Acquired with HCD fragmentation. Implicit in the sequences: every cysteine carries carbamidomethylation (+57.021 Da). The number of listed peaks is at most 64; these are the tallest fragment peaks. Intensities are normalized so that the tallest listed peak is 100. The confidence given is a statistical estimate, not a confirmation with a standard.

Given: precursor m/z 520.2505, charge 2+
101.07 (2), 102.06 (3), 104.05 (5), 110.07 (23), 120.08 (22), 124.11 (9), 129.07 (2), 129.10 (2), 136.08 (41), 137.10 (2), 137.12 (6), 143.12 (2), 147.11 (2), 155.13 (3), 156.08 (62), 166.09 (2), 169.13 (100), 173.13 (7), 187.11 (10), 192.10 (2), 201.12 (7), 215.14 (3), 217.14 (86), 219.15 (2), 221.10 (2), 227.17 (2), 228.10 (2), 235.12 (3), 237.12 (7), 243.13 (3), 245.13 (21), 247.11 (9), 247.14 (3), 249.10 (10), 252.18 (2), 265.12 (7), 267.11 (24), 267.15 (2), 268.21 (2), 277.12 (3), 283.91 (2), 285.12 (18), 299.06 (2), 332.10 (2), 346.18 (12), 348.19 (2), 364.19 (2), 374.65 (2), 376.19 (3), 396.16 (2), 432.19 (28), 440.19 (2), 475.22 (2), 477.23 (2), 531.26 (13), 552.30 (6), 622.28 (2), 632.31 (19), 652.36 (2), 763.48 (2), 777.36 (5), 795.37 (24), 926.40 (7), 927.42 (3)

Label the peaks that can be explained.
156.08: y_1
285.12: y_2
432.19: y_3
531.26: y_4
632.31: y_5
795.37: y_6
245.13: b_2
267.11: y_2-H2O
777.36: y_6-H2O
217.14: a_2
173.13: int(TV-CO)
201.12: int(TV)
219.15: int(VF-CO)
237.12: int(YT-CO)
247.11: int(YT-H2O)
247.14: int(VF)
265.12: int(YT)
277.12: int(FE)
346.18: int(YTV-H2O)
348.19: int(TVF)
364.19: int(YTV)
376.19: int(VFE)
396.16: int(MYT)
102.06: imm E
104.05: imm M
110.07: imm H
120.08: imm F
136.08: imm Y

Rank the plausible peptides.
IMYTVFEH - near certain, 99%

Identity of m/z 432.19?
m/z 432.19 is due to y_3, that is, the last 3 residues (FEH), charge 1+.

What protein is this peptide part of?
Glycine--tRNA ligase (GARS1, P41250), residues 584 to 591.

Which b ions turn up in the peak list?
b2.